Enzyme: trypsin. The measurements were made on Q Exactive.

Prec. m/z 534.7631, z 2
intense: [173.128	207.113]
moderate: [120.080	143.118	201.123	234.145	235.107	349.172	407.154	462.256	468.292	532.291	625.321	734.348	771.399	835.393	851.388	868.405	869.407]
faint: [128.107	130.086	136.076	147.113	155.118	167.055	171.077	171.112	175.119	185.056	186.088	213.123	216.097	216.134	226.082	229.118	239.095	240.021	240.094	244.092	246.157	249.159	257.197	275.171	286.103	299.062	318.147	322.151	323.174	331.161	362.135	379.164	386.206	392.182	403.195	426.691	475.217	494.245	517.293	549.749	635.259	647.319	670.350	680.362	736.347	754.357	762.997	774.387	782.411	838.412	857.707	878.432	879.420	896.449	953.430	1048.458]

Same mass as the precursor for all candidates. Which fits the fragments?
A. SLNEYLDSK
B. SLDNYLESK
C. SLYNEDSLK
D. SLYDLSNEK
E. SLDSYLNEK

Selected: A, SLNEYLDSK. b and y ions with a match: 8 for A, 5 for B, 4 for C, 3 for D and 3 for E.

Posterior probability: 0.99
Annotation:
130.086 → y(1)-NH3
136.076 → imm. Y
147.113 → y(1)
173.128 → a(2)
201.123 → b(2)
216.097 → int NE-CO
216.134 → y(2)-H2O
226.082 → int NE-H2O
229.118 → int LD
234.145 → y(2)
244.092 → int NE
331.161 → y(3)-H2O
349.172 → y(3)
392.182 → int YLD
407.154 → int NEY
462.256 → y(4)
625.321 → y(5)
736.347 → y(6)-H2O
754.357 → y(6)
868.405 → y(7)
Looks chimeric with: SFTSDPLM[Oxidation]R, charge 2, m/z 535.25; its peaks: y(1) 175.119, b(2) 235.107, y(4) 532.291, y(5) 647.319, y(6) 734.348, y(7) 835.393